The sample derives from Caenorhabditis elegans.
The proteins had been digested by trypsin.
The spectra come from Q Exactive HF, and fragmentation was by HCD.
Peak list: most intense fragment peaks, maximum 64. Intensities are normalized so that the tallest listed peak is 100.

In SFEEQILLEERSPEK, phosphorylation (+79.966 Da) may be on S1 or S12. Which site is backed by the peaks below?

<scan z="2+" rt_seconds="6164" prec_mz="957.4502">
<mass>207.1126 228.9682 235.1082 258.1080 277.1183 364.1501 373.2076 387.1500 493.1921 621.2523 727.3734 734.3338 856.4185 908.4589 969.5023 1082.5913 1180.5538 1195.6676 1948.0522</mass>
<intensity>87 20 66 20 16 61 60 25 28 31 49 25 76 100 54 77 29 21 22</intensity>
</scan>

The position is S12, as in SFEEQILLEERS[Phospho]PEK. Checked against b2 at 235.1082, b3 at 364.1501 and b5 at 621.2523: S12 fits, no fit for S1.

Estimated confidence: 0.99
Annotation:
ion	m/z
y3	373.2076
y9	1180.5538
b2	235.1082
b3	364.1501
b4	493.1921
b5	621.2523
b6	734.3338
y6-H3PO4	727.3734
y7-H3PO4	856.4185
y8-H3PO4	969.5023
y9-H3PO4	1082.5913
y10-H3PO4	1195.6676
a2	207.1126
prec-H3PO4^2+	908.4589
int EQ	258.1080
int FE	277.1183
int EEQ	387.1500